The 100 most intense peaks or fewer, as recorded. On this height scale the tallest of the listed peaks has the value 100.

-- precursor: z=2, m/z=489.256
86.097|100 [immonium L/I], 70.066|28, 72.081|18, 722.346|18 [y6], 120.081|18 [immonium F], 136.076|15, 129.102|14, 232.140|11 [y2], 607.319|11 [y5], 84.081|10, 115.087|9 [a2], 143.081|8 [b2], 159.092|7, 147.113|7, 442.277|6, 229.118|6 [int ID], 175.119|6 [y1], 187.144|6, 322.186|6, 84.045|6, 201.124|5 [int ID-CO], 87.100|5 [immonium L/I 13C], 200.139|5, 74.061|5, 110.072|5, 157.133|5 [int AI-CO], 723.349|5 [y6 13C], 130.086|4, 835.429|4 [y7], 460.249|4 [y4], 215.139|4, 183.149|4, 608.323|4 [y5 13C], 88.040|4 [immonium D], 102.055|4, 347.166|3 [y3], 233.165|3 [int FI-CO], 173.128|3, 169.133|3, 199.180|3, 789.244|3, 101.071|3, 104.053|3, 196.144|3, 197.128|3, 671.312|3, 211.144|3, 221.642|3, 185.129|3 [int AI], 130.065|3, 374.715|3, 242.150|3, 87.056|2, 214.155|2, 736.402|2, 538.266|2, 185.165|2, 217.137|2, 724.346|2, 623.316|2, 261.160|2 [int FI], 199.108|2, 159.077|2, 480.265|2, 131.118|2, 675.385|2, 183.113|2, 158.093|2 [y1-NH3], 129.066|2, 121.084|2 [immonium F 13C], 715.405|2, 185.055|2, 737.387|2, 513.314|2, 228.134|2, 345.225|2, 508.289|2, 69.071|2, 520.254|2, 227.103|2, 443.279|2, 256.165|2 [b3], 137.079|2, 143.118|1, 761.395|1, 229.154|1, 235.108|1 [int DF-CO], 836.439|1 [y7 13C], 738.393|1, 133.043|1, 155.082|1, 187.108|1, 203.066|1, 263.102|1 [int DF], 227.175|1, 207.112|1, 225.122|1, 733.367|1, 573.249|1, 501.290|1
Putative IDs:
* AAIDFIDGR | 0.99
Matched intensity: 48%; Backbone bonds with an ion: 7 of 8; Protein match: CCAAT-box-binding transcription factor (GL50803_00101594, A8BGN3); Position in protein: 727-735; Organism: Giardia intestinalis; Order not fixed by the main ion series: none

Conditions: The sample is from Giardia lamblia ATCC 50803. Recorded for this sample: material: trophozoite cells; medium: TYI-S-33; strain: WB-C6; genotype: parental, metronidazole sensitive. Proteins were digested with trypsin. Fragment spectra were generated by HCD and measured on Q Exactive Plus.